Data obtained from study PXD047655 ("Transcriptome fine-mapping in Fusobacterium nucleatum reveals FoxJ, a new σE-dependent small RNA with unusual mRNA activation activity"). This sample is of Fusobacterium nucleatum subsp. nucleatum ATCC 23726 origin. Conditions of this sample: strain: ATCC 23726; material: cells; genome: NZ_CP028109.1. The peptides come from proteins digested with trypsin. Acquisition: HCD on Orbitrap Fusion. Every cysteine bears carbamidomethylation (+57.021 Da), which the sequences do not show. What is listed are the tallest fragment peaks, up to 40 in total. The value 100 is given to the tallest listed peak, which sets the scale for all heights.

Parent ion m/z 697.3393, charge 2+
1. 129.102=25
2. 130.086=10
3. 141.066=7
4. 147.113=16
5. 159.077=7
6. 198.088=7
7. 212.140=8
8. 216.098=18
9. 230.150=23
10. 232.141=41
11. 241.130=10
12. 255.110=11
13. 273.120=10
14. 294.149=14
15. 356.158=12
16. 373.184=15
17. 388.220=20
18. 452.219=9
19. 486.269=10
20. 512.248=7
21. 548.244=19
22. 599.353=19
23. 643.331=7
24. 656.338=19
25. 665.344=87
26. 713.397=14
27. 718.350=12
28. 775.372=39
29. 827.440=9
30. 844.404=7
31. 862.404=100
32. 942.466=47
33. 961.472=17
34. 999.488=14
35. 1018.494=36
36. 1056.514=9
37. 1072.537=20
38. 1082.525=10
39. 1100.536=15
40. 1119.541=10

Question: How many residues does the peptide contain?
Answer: Its length is 12 residues.

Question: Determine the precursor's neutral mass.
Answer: Neutral mass: 1392.664 Da; formula: (m/z − 1.00728) × 2.

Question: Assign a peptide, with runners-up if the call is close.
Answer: TRDILNNDGTM[Oxidation]K
P(correct): 99%

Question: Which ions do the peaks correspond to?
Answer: 665.344 (parent-CH4SO^2+), 942.466 (b8), 129.102 (y1-H2O), 230.150 (y2-CH4SO), 388.220 (y4-CH4SO), 1072.537 (a10), 599.353 (b5), 147.113 (y1), 373.184 (b3), 1100.536 (b10), 713.397 (b6), 294.149 (y2), 999.488 (b9), 356.158 (b3-NH3), 1082.525 (b10-H2O), 130.086 (y1-NH3), 486.269 (b4), 241.130 (b2-NH3), 827.440 (b7), 452.219 (y4)
Probable co-eluting peptide: GTNTGVSGGISNDGR, 2+, precursor 696.33. Ions: 159.077 (b2), 232.141 (y2), 273.120 (b3), 548.244 (y5), 718.350 (y7), 775.372 (y8), 862.404 (y9), 961.472 (y10), 1018.494 (y11), 1119.541 (y12)